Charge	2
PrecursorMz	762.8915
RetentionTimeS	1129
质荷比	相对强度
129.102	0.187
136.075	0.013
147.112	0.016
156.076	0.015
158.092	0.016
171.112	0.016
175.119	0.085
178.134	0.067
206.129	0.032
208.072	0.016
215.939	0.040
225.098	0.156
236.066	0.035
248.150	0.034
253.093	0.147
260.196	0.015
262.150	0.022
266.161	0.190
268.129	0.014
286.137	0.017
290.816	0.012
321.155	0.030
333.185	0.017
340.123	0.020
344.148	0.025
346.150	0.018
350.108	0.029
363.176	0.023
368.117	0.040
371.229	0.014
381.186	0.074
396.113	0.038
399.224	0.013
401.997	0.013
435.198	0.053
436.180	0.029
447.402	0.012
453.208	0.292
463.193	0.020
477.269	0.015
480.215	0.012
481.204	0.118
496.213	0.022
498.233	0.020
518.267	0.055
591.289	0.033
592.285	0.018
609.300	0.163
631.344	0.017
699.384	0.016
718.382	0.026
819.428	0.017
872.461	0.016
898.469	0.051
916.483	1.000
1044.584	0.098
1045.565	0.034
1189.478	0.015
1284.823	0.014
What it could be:
1) LN[+0.9840]DHKPTSIGQASR (95%)
Mods: deamidation on N2
Elemental formula: C63H105N21O23
Monoisotopic mass: 1523.7692 Da
Precursor mass error: -0.5 ppm
Bonds covered: 10 of 13
From protein: tRNA uridine 5-carboxymethylaminomethyl modification enzyme MnmG (mnmG, B4F0D8)
Location: 592-605
Neutral mass: 1523.768 Da
Residues whose order the peaks leave open: L1-D3, G10-Q11
Marked peaks: y(1)-NH3 (158.092) | internal-IG (171.112) | y(1) (175.119) | internal-DH-CO (225.098) | internal-DH (253.093) | y(2) (262.150) | internal-HK (266.161) | internal-PTS-H2O (268.129) | internal-PTS (286.137) | y(3) (333.185) | b(3) (344.148) | internal-N[+0.9840]DH (368.117) | internal-DHK (381.186) | internal-PTSI (399.224) | a(4) (453.208) | b(4)-H2O (463.193) | b(4) (481.204) | internal-N[+0.9840]DHK (496.213) | y(5) (518.267) | b(5)-H2O (591.289) | b(5) (609.300) | y(6) (631.344) | y(7) (718.382) | y(8) (819.428) | y(9)-H2O (898.469) | y(9) (916.483) | y(10) (1044.584)

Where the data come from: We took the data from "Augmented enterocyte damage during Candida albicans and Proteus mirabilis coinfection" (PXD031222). The study's record names Candida albicans and Proteus mirabilis HI4320. Enzymatic digestion was performed using trypsin. The experiment used Q Exactive HF as its mass spectrometer.